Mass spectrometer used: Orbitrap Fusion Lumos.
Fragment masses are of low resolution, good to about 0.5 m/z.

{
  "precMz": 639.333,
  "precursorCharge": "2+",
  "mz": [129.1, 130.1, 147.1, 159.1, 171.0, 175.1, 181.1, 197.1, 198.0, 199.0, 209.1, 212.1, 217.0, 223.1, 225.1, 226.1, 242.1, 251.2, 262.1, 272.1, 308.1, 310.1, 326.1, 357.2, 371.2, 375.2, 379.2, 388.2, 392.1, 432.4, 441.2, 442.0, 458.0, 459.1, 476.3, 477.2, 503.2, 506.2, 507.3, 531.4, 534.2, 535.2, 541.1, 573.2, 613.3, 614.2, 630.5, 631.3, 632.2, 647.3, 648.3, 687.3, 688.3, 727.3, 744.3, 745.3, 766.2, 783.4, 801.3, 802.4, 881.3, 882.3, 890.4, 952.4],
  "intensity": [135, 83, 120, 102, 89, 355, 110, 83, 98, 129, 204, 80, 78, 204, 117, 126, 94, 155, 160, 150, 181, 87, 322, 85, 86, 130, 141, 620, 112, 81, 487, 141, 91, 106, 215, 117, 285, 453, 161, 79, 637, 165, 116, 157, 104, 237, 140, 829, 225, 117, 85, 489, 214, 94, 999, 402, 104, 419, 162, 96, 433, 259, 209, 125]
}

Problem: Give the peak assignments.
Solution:
y1	175.1
y3	388.2
y4	503.2
y5	631.3
y6	744.3
y7	881.3
y7 2+	441.2
y8	952.4
b2	225.1
b3	326.1
b5	534.2
b6	647.3
b8	890.4
y2-NH3	272.1
y3-NH3	371.2
y5-H2O	613.3
b3-H2O	308.1
b4-H2O	379.2
a2	197.1
parent-H2O 2+	630.5
b5 13C	535.2
y5 13C	632.2
y6 13C	745.3
y7 13C	882.3

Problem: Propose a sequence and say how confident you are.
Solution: [Ammonia-loss]-QLTAHLQDVNR
How sure: very high

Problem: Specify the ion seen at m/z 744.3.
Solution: mz=744.3; ion=y6; description=the last 6 residues (LQDVNR), charge 1+

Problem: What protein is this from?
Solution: Dynactin subunit 1 (Dctn1, P28023), residues 521 to 531.

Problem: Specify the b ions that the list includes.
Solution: b2, b3, b5, b6 and b8.